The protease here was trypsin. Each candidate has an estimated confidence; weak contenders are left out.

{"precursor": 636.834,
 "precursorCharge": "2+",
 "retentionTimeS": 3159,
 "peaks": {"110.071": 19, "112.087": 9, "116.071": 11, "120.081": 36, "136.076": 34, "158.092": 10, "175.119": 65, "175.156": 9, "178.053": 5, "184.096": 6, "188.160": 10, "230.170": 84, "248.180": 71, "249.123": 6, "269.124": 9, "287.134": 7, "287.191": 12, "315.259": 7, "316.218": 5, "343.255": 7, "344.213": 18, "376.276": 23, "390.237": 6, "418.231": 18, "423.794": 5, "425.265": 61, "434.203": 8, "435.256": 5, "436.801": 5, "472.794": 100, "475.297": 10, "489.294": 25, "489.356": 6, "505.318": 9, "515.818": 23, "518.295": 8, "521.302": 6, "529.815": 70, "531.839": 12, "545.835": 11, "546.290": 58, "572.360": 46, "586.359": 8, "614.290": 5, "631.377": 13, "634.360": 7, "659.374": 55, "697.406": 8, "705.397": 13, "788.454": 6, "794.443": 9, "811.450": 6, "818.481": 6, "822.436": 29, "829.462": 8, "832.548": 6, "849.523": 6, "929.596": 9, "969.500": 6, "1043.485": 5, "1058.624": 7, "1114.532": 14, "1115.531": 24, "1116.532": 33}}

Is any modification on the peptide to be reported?
Yes. The peptide carries the following: a TMT 6/10/11-plex tag on the N-terminus.

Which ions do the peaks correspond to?
175.119: y1, 614.290: y4, 287.191: b1, 418.231: b2, 546.290: b3, 659.374: b4, 822.436: b5, 969.500: b6, 158.092: y1-NH3, 287.134: y2-NH3, 434.203: y3-NH3, 390.237: a2, 518.295: a3, 631.377: a4, 794.443: a5, 112.087: R-NH3 immonium, 120.081: F immonium, 136.076: Y immonium, 230.170: tag ion

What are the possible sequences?
[TMT6plex]-GMQLYFER (high)

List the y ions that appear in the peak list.
y1 and y4.

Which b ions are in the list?
b1, b2, b3, b4, b5 and b6.

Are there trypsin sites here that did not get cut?
No site was missed.